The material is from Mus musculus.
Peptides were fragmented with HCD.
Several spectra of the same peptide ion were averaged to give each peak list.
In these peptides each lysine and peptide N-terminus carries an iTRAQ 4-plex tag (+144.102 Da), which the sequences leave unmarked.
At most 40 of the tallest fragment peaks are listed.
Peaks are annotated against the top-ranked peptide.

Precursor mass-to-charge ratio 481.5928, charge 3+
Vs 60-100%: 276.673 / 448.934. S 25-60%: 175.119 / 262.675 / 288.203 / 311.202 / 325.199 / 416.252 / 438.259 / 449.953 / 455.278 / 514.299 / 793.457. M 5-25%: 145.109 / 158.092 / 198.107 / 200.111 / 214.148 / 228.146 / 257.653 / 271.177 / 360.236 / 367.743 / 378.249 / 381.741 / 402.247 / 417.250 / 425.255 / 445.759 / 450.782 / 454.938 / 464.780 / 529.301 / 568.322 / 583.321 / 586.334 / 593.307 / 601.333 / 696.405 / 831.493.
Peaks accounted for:
ion	m/z
intact tag	145.109
y1-NH3+	158.092
y1+	175.119
b3++	228.146
y4++	257.653
y2-NH3+	271.177
b4++	276.673
y2+	288.203
b5++	325.199
b6++	381.741
b7-H3PO4++	416.252
y3+	417.250
b3-NH3+	438.259
y8-H3PO4++	445.759
parent-H3PO4+++	448.934
b8-H3PO4++	464.780
y4+	514.299
b9-H3PO4++	529.301
y5-H3PO4+	583.321
y6-H3PO4+	696.405
y7-H3PO4+	793.457
b7-H3PO4+	831.493
Peptide call: RPGPPLS[Phospho]PEIR
ID confidence: 99%
Could also be: none in contention
Chemical formula: C58[13C]3H104N18[15N]O19P
Calculated monoisotopic mass: 1441.7564 Da
Explained intensity: 70%
Bond coverage: 8 of 10
Taxon: Mus musculus